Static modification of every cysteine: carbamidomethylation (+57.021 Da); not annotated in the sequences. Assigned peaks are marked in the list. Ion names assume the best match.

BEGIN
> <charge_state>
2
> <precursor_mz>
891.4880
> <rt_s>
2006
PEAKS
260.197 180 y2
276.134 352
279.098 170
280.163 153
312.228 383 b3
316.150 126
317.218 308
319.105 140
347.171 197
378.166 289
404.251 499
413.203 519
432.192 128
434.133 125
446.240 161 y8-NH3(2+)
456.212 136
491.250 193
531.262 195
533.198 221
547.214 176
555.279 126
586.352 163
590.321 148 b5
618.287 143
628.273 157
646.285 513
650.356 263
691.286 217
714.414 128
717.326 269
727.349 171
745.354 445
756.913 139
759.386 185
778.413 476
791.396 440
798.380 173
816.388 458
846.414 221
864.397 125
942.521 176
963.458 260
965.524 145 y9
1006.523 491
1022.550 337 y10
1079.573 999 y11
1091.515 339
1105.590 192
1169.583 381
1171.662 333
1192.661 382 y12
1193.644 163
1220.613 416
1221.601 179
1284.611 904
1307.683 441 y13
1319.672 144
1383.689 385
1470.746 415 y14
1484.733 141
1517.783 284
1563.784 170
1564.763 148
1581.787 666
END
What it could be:
1) VLVYDLGGGTFDATILK	0.90
PTMs: none | Elemental formula: C83H132N18O25 | Precursor mass error: +0.2 ppm | Bonds covered: 7 of 16 | Stretches of unproven order: V1-V3, G9-I15, L16-K17
Another precursor seems to contribute: VDTGCIVAFQPTVDYDIQM[Oxidation]VSGIK (3+, m/z 891.44): b3 316.150, y3 317.218, y4 404.251, b5 533.198, b6 646.285, y6 650.356, b7 745.354, y7 778.413, b8 816.388, b9 963.458, y9 1006.523, b10 1091.515, y10 1169.583, y11 1284.611, y12 1383.689, y13 1484.733, y14 1581.787

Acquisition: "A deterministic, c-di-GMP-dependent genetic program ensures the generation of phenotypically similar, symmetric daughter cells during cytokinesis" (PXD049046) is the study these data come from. Source species: Myxococcus xanthus. Sample conditions: material: cells; treatment: biotin 100 µM and cephalexin 35 µg/ml; time: 4 h; medium: 1% CTT liquid medium; extract: streptavidin enrichment of biotinylated proteins, on-bead tryptic digest. The sample was digested using trypsin. Recorded with HCD fragmentation (instrument: Orbitrap Exploris 480).